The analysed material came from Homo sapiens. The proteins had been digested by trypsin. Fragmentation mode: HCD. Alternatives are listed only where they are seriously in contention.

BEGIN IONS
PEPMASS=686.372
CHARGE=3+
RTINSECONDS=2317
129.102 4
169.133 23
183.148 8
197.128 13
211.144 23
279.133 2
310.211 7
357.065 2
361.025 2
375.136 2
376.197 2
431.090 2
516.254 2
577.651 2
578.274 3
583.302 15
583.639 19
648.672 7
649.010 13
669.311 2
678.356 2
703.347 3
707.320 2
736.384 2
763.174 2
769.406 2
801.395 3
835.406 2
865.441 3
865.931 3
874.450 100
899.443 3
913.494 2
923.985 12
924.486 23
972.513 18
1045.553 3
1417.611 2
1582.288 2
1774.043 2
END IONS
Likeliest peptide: IPVPANRYTPLKENWMK
Posterior probability: 0.90
Explained intensity: 88%; Bonds covered: 7 of 16; Protein: RNA-binding protein PNO1 (PNO1, Q9NRX1); Residues: 78-94; Protein's organism: Homo sapiens; Measured neutral mass: 2056.094 Da; Order taken from the database: P4-T9, P10-L11, N14-K17
Peak annotations: 874.450 y14^2+, 169.133 internal PV-CO, 924.486 y15^2+ 13C, 211.144 b2, 583.639 y14^3+ 13C, 972.513 y16^2+, 583.302 y14^3+, 197.128 internal PV, 649.010 y16^3+ 13C, 923.985 y15^2+, 183.148 a2, 310.211 b3, 648.672 y16^3+, 129.102 y1-H2O, 1045.553 y8, 865.441 y14-H2O^2+, 865.931 y14-NH3^2+, 703.347 internal PANRYT, 578.274 y4, 835.406 y6, 707.320 y5